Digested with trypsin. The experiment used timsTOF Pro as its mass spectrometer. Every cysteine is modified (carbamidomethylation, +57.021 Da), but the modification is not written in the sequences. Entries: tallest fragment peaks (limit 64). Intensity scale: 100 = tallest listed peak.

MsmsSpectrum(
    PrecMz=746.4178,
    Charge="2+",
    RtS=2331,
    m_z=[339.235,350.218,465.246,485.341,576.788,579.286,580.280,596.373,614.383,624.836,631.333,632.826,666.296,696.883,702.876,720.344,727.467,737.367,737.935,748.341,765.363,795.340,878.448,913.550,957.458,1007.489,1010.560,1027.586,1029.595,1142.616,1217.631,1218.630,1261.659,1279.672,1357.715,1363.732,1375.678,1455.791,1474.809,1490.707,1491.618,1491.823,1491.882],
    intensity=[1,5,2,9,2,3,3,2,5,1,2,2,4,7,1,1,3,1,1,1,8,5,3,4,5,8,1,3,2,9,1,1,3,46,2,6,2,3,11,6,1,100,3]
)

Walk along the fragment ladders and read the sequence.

Given a precursor m/z of 746.4178 and a charge of 2+, the neutral mass equals 1490.821 Da.

y ladder as read from the C-terminus, with water plus a proton (19.018) as the base:
y(n) 485.341: +466.323 = a gap that this step does not resolve
y(n) 614.383: +129.042 = E
y(n) 727.467: +113.084 = L/I
y(n) 913.550: +186.083 = W
y(n) 1027.586: +114.036 = N
y(n) 1142.616: +115.030 = D
y(n) 1279.672: +137.056 = H
Beyond the last y ion, up to the whole peptide (MH+): 212.16 = possibly L/I + V (order not shown)

b ions, from the N-terminus, starting at a proton (1.007):
b(n) 350.218: +349.211 = a gap that this step does not resolve
b(n) 465.246: +115.028 = D
b(n) 579.286: +114.040 = N
b(n) 765.363: +186.077 = W
b(n) 878.448: +113.085 = L/I
b(n) 1007.489: +129.041 = E
b(n) 1217.631: +210.142 = possibly L/I + P (order not shown)
MH+ minus water minus the last b ion: 256.19 = tentatively K + K

Together the steps give {212.16}HDNWLE{210.142}{256.19}, with each open stretch written as its mass. L stands for leucine or isoleucine, which have the same mass.

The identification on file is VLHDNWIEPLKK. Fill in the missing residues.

212.16 = VL (calculated 212.152)
210.142 = PL (calculated 210.137)
256.19 = KK (calculated 256.190)
Its calculated mass is 1490.825 Da, and the precursor gives 1490.821.

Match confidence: high, 99%
Identified fragments:
parent 1491.823
y10 1279.672
y4 485.341
y9 1142.616
b8 1007.489
b6 765.363
y11++ 696.883
b3 350.218
y5 614.383
y7 913.550
y8 1027.586
y6 727.467
b5 579.286
b7 878.448
y10-H2O 1261.659
b4 465.246
y5-H2O 596.373
y10-H2O++ 631.333
b10 isotope 1218.630
a6 737.367
y8-NH3 1010.560
b6-NH3 748.341
b10 1217.631
internal PLK 339.235